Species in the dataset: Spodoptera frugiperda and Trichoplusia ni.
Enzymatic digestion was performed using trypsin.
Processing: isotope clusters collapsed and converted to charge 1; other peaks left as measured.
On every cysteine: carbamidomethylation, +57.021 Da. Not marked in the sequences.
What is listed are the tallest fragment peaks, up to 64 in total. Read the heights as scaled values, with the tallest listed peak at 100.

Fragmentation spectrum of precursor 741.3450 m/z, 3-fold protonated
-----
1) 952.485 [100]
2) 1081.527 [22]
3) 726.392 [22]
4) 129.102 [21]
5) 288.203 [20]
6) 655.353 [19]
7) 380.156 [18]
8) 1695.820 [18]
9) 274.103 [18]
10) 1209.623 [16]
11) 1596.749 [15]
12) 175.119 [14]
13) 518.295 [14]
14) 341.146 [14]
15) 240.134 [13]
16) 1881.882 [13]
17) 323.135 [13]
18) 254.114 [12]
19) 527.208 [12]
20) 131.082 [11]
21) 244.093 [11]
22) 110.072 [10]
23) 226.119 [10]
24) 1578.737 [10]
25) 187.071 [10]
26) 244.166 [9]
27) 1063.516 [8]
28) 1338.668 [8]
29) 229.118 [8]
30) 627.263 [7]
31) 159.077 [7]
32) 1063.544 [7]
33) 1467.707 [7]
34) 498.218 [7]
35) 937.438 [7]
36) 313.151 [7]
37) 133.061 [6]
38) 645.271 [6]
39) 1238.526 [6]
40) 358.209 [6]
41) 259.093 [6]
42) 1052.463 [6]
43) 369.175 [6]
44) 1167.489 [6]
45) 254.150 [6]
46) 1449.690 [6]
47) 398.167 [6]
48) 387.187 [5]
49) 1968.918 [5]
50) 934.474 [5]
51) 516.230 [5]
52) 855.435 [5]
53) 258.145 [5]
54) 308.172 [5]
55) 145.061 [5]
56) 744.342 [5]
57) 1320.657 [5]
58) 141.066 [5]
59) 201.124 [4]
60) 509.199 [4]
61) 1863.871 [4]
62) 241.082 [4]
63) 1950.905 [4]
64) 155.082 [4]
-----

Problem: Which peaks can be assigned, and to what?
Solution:
ion	m/z
y1+	175.119
y2+	288.203
y4+	518.295
y5+	655.353
y6+	726.392
y7+	855.435
y8+	952.485
y9+	1081.527
y10+	1209.623
y11+	1338.668
y12+	1467.707
y13+	1596.749
y14+	1695.820
y16+	1881.882
y17+	1968.918
b3+	254.114
b4+	341.146
b5+	398.167
b6+	527.208
y8-H2O+	934.474
y9-H2O+	1063.516
y11-H2O+	1320.657
y12-H2O+	1449.690
y13-H2O+	1578.737
y16-H2O+	1863.871
y17-H2O+	1950.905
b4-H2O+	323.135
b5-H2O+	380.156
b6-H2O+	509.199
b12-NH3++	627.263
a2+	155.082
a3+	226.119
a4+	313.151
int(AS-CO)	131.082
int(AS-H2O)	141.066
int(SG)	145.061
int(AS)	159.077
int(GE)	187.071
int(EV-CO)	201.124
int(EV)	229.118
int(EK-H2O)	240.134
int(EE-H2O)	241.082
int(EK)	258.145
int(EE)	259.093
int(SGE)	274.103
int(EEK-H2O)	369.175
int(EEK)	387.187
int(EEEK)	516.230
immonium H	110.072

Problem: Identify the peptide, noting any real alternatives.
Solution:
1) [-17.0265]-QAASGEVEEEKEPEAHTEIR (confidence 99%)

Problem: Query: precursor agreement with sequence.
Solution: The mass error is -0.1 ppm, as the calculated m/z is 741.3451.